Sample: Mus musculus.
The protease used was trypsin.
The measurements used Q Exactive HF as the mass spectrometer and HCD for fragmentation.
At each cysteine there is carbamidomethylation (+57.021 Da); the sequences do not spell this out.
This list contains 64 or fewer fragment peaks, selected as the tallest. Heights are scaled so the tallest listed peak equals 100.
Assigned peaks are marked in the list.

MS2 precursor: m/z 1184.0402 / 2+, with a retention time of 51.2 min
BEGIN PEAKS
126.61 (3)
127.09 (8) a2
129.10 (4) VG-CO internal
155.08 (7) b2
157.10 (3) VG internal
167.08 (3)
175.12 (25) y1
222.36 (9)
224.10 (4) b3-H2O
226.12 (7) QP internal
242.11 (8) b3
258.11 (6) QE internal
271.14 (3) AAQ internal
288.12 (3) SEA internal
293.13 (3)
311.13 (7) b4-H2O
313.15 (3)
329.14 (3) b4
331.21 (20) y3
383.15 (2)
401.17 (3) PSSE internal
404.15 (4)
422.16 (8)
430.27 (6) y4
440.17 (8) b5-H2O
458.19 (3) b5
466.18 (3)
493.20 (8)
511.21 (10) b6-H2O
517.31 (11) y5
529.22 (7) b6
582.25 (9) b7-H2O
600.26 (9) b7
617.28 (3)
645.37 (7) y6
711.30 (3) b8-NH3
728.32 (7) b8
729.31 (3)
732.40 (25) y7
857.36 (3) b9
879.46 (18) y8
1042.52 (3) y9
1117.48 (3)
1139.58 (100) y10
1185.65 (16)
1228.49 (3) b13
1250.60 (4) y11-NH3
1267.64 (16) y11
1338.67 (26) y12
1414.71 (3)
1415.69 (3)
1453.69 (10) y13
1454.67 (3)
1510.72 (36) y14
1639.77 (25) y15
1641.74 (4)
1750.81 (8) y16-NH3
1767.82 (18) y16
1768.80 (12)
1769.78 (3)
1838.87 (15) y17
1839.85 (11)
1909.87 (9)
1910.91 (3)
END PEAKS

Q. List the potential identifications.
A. GPSSEAAQEGDAQPYFSQSVGVR
How sure: 99%
Other contenders: none in contention

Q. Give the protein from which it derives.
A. Protein transport protein Sec16A (Sec16a, E9QAT4), residues 419 to 441.

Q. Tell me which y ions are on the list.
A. y1, y3, y4, y5, y6, y7, y8, y9, y10, y11, y12, y13, y14, y15, y16 and y17.

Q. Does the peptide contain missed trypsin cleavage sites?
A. None were missed.

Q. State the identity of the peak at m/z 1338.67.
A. m/z 1338.67 is y12: the last 12 residues (AQPYFSQSVGVR), charge 1+.